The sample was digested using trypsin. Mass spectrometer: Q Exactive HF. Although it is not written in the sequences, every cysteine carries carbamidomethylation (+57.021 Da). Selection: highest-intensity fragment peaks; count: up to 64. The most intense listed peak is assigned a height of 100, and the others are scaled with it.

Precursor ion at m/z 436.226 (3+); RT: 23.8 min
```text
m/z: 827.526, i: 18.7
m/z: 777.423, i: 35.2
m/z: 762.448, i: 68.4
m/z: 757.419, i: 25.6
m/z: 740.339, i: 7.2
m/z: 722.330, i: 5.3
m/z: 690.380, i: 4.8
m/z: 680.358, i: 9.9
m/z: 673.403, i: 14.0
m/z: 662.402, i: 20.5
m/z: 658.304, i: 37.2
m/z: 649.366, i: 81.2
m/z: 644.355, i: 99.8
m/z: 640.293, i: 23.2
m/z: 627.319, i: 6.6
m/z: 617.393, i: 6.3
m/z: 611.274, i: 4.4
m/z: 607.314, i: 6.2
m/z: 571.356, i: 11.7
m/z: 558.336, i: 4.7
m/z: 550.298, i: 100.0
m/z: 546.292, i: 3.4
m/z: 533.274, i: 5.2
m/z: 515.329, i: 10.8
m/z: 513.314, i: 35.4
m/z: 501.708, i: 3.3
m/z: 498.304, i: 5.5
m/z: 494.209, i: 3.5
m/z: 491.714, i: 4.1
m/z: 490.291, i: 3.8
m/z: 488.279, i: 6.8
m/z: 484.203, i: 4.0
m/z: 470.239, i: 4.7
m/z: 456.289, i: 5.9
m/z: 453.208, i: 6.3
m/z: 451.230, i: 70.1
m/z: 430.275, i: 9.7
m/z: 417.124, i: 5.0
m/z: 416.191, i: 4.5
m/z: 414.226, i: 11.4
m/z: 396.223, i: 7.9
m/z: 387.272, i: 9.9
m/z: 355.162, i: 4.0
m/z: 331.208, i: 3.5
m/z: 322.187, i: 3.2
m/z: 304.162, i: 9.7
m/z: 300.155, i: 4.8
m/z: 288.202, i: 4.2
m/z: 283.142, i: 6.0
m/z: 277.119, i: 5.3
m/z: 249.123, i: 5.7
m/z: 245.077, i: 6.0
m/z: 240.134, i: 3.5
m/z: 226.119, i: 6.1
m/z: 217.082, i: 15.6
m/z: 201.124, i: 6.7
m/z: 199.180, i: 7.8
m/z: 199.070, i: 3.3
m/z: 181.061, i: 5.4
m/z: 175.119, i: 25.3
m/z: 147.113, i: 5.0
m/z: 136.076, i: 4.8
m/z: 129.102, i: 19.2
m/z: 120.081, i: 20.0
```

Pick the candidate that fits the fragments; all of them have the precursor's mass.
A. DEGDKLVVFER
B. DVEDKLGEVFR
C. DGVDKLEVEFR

Pick A, DEGDKLVVFER.

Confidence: 99%
Fragment ions: immonium F at 120.08, y1 at 175.12, a2 at 217.08, y3^2 at 226.12, b2 at 245.08, int(FE-CO) at 249.12, int(FE) at 277.12, y2 at 304.16, b4 at 417.12, y3 at 451.23, y4-NH3 at 533.27, y4 at 550.30, b6-H2O at 640.29, y5 at 649.37, b6 at 658.30, b7-NH3 at 740.34, y6 at 762.45